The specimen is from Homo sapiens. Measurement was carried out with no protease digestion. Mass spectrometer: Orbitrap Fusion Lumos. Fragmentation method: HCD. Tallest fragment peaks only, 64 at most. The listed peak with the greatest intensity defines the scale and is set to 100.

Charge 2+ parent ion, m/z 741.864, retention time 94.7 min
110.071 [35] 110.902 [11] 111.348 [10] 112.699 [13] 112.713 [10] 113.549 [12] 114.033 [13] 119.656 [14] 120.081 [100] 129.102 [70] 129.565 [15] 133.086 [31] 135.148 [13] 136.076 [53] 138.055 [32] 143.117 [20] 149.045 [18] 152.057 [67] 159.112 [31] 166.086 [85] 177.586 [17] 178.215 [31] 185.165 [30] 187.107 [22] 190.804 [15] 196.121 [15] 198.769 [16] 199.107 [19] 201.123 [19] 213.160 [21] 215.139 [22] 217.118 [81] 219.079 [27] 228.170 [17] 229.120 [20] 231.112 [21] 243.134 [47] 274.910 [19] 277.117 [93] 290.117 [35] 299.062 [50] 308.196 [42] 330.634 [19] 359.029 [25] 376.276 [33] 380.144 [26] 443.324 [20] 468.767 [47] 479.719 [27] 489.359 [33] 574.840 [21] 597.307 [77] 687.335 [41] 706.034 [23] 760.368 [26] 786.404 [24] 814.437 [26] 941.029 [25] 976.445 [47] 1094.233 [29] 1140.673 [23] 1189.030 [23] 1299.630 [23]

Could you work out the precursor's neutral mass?
That works out to 1481.713 Da: (m/z − 1.00728) × 2.

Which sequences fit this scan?
AM[Oxidation]APPIYTDVLEF
Confidence: secure

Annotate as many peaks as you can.
120.081: imm F | 136.076: imm Y | 166.086: y1 | 219.079: b2 | 277.117: y2-H2O | 290.117: b3 | 308.196: int. PPI | 380.144: int. YTD | 597.307: b6 | 687.335: int. PPIYTD | 760.368: b7 | 976.445: b9 | 1299.630: b12-H2O

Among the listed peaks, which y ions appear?
y1.